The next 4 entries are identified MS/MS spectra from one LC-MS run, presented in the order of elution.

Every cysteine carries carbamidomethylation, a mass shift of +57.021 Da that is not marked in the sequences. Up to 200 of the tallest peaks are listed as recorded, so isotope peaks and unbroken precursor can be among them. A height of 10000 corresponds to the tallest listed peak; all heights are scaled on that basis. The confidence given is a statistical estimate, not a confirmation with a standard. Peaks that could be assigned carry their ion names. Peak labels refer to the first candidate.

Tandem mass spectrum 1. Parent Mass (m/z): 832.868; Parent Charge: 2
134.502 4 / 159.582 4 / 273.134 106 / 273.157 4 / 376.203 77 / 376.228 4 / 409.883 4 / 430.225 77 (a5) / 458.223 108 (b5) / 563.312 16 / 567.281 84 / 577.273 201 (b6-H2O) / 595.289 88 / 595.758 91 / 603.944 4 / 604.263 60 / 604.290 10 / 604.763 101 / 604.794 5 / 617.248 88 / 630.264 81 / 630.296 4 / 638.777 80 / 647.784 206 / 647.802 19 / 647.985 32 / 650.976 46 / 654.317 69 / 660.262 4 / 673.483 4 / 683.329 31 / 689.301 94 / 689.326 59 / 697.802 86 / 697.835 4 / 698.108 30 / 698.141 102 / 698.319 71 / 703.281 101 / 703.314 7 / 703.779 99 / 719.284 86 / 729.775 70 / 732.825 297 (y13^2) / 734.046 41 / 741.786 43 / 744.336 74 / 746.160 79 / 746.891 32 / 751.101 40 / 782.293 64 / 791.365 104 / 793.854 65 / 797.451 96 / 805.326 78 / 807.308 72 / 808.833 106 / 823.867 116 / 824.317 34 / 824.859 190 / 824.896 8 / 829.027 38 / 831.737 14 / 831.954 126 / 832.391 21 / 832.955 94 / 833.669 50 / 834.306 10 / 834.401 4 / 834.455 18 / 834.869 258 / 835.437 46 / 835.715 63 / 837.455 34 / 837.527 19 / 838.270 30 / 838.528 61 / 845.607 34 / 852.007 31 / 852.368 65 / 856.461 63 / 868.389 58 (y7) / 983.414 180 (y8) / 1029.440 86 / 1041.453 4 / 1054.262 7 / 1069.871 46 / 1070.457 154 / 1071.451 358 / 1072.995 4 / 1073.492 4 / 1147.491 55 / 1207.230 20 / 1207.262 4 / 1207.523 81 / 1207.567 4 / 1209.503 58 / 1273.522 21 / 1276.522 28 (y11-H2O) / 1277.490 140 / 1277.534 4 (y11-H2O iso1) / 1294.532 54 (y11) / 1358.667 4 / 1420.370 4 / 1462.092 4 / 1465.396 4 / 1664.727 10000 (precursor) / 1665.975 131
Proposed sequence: AEAVSHSDYSQNSNR
Estimated confidence: 90%
Lower-ranked matches: none

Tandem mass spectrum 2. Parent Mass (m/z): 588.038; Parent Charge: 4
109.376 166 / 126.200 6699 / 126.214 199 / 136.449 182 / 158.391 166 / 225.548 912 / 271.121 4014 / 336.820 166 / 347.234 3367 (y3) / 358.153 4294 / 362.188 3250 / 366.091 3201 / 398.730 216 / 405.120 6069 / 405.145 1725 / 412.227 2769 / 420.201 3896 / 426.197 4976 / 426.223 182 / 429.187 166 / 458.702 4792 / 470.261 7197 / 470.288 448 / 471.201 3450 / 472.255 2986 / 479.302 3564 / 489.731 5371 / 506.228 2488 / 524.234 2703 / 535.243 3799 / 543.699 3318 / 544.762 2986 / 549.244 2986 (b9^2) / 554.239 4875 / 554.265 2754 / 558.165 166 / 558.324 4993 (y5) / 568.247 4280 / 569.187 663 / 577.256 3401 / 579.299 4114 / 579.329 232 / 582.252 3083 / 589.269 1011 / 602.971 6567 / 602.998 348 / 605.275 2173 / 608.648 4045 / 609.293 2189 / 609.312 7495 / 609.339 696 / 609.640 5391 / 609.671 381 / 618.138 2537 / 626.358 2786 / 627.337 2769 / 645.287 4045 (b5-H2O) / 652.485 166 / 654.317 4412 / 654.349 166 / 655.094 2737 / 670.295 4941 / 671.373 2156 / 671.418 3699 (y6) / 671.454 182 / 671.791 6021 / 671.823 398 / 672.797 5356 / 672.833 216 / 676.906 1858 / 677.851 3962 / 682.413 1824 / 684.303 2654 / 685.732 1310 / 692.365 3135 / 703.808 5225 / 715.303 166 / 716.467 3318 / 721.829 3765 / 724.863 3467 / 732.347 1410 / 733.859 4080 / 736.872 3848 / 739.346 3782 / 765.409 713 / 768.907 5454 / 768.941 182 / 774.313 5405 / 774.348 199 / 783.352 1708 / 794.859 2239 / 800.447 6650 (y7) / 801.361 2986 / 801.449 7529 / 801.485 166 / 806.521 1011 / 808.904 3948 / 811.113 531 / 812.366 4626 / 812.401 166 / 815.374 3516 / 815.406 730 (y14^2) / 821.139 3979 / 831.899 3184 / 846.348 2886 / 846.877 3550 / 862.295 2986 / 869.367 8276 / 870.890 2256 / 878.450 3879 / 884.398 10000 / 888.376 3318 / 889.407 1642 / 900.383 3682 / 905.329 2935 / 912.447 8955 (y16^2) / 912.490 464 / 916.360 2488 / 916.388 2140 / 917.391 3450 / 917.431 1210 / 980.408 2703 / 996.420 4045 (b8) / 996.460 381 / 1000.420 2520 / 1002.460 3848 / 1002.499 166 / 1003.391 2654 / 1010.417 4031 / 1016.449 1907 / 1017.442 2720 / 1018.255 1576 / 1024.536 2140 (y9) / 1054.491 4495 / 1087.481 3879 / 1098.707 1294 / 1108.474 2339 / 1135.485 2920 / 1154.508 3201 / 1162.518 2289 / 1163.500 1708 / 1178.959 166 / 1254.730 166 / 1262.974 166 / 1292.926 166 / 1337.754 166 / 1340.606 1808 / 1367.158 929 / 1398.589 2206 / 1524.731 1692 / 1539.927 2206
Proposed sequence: YYAQHGFETIDSHELPNSLK
Estimated confidence: 90%
Lower-ranked matches: none

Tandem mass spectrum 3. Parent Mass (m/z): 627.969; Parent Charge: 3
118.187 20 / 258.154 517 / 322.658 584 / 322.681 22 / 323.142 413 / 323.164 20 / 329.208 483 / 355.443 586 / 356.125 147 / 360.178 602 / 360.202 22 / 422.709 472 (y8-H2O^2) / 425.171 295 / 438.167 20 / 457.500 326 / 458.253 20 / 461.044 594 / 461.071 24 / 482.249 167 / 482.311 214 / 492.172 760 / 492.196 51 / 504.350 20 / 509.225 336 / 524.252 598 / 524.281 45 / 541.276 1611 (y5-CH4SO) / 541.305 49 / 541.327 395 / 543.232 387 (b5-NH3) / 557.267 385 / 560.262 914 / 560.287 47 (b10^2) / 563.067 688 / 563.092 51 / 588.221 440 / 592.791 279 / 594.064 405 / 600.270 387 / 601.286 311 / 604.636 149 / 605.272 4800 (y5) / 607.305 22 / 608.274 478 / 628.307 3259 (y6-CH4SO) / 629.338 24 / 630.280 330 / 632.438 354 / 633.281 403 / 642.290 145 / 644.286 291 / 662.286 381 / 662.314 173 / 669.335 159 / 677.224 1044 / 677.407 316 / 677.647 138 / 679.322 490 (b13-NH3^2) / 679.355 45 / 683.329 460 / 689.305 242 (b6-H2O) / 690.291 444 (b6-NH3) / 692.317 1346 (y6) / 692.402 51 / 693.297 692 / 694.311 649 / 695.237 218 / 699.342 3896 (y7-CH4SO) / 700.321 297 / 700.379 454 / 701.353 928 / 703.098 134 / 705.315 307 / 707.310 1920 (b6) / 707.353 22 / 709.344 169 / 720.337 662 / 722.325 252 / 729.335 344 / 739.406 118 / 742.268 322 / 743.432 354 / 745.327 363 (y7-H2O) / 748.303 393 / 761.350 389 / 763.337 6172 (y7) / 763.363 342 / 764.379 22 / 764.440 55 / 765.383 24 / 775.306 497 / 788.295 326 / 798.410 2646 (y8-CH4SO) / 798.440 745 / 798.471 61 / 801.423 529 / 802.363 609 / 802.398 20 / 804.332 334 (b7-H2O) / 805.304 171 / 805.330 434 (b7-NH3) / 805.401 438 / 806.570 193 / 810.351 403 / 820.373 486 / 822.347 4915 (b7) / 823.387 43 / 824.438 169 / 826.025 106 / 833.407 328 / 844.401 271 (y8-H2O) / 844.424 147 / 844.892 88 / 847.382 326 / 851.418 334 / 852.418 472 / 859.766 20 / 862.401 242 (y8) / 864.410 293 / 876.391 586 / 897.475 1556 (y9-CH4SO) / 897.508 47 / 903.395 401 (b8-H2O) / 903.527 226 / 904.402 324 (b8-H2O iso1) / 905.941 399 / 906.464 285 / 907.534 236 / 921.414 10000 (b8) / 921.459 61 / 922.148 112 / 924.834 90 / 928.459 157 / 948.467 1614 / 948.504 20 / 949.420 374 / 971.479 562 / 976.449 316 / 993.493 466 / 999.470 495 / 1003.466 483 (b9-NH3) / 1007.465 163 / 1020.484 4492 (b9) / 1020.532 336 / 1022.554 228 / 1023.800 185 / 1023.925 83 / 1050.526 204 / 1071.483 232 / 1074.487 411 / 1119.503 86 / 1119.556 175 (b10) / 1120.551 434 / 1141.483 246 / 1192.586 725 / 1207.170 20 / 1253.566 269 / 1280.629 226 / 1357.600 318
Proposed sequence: KGEMNFDVVVASPDAM[Oxidation]R
Estimated confidence: 90%
Lower-ranked matches: none

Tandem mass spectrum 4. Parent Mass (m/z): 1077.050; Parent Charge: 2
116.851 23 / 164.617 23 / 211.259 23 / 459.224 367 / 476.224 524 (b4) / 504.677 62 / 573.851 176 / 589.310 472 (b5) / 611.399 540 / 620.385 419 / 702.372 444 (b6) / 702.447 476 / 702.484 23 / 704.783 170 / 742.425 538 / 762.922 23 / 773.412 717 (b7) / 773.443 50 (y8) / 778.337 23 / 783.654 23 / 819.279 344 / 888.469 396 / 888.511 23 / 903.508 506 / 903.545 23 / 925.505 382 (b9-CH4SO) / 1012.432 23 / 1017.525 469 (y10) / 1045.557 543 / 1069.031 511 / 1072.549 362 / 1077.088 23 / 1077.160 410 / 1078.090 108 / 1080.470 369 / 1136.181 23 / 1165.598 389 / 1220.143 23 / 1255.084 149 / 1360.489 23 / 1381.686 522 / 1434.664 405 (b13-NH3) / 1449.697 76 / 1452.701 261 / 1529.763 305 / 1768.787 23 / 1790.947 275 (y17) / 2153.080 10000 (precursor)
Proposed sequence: M[Oxidation]QSLLLADTFDEAQATALAK
Estimated confidence: 90%
Lower-ranked matches: none

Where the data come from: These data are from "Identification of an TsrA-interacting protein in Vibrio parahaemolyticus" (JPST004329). Experimental condition: organism: Vibrio parahaemolyticus; strain: RIMD2210633. Enzyme: trypsin.